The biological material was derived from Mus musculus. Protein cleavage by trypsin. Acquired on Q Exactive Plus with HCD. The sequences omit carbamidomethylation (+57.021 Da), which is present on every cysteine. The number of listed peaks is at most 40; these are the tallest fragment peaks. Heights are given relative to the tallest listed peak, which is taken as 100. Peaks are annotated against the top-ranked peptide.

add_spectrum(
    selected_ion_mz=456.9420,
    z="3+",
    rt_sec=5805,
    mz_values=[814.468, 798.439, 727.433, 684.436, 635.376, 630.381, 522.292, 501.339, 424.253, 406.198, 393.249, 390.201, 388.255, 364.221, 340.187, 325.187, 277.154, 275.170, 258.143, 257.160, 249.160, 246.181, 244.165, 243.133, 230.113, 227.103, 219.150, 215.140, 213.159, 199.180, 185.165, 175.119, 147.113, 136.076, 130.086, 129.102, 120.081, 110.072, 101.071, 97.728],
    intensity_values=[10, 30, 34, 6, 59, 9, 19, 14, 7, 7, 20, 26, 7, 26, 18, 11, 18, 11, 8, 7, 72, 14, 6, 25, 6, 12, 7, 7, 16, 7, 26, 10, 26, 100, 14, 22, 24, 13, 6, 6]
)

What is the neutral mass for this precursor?
Neutral mass = 3 × (m/z − 1.00728) = 1367.804 Da.

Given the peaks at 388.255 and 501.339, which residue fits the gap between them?
Subtraction gives 113.084, which matches the residue mass of leucine or isoleucine (L/I) (113.084).

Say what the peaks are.
147.113 is y1, 275.170 is y2, 388.255 is y3, 501.339 is y4, 630.381 is y5, 727.433 is y6, 364.221 is y6^2, 814.468 is y7, 635.376 is y12^2, 213.159 is b2, 129.102 is y1-H2O, 130.086 is y1-NH3, 257.160 is y2-H2O, 258.143 is y2-NH3, 424.253 is b5-H2O, 185.165 is a2, 230.113 is int. GAT, 340.187 is int. PEL, 101.071 is imm(Q)

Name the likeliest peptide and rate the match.
VLGATLSPELIQK
Certainty: 0.99